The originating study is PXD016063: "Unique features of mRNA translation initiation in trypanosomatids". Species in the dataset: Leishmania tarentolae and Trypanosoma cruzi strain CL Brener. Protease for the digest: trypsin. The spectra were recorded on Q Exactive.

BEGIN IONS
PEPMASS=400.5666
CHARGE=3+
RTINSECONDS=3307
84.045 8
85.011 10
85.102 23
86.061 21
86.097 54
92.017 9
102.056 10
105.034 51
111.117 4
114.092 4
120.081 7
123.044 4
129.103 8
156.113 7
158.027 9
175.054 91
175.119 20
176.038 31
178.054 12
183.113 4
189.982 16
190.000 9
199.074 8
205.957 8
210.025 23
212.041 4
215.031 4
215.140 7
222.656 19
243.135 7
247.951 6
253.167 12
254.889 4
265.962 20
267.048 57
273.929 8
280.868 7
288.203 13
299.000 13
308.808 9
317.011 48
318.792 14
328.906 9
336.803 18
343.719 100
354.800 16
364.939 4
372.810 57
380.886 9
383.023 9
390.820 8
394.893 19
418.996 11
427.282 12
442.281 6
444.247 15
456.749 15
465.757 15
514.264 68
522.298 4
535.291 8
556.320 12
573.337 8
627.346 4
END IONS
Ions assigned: y1 +R at 175.12, y2 +L at 288.20, y3²⁺ +R at 222.66, y5²⁺ +LE at 343.72, y7²⁺ +ED at 465.76, b4 at 514.26, b5 +L at 627.35, b7²⁺ +ER at 456.75, y3-NH3 at 427.28, y4-NH3 at 556.32, y8-NH3²⁺ at 535.29, b2-NH3 at 253.17, parent-NH3³⁺ at 394.89, immonium E-H2O at 84.05, immonium L/I at 86.10, immonium E at 102.06
Top candidate: LREDLERLR
Confidence: near certain
Runners-up: none in contention
Modifications: none; Precursor mass error: -0.2 ppm; Matched intensity: 34%; Bonds covered: 6 of 8; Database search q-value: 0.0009; Measured neutral mass: 1198.678 Da; Residues the ladder does not order: L1-R2, E3-D4